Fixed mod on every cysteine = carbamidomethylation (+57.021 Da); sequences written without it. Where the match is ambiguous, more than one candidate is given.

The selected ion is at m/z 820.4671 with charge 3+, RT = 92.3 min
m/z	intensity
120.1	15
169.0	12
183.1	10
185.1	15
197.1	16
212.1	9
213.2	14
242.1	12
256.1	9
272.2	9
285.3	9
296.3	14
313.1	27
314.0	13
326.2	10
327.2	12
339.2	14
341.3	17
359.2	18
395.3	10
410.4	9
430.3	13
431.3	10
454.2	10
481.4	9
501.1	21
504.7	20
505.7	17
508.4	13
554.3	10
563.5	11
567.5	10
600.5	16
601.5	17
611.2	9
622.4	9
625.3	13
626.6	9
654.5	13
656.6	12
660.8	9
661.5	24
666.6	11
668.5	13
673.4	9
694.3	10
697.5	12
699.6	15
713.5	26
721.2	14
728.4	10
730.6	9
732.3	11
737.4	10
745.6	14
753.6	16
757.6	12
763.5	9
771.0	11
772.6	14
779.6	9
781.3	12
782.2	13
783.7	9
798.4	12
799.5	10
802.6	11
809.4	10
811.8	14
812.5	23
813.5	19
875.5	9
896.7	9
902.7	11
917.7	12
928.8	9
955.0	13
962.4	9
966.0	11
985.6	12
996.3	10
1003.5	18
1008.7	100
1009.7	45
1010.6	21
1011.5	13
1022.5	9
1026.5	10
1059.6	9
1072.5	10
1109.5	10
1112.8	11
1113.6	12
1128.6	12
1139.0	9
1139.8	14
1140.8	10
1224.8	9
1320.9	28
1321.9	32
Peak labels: y2 +PR (272.2), y3 +S (359.2), y4 +A (430.3), y6 +VA (600.5), y7 +L (713.5), y10 +PVV (1008.7), y14 (1320.9), b2 +VL (213.2), b4 +GA (341.3), b8 (753.6), b12 (1139.8), a5 (410.4), y8 or a9 (812.5), y10+i (1009.7), b12+i (1140.8)
Best hit: VLGAPEVSSVSLPSGAPVVLVAASPR
Probability: 99%
Lower-ranked matches: none
Modifications: none | Formula: C110H187N29O34 | Error: -0.0 ppm | Protein's organism: Toxoplasma gondii

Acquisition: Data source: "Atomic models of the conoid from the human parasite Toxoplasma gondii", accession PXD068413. Biological source: Toxoplasma gondii. Enzyme used for proteolysis: trypsin. Acquisition instrument: Orbitrap Eclipse. MS2 resolution: low (0.5 m/z tolerance).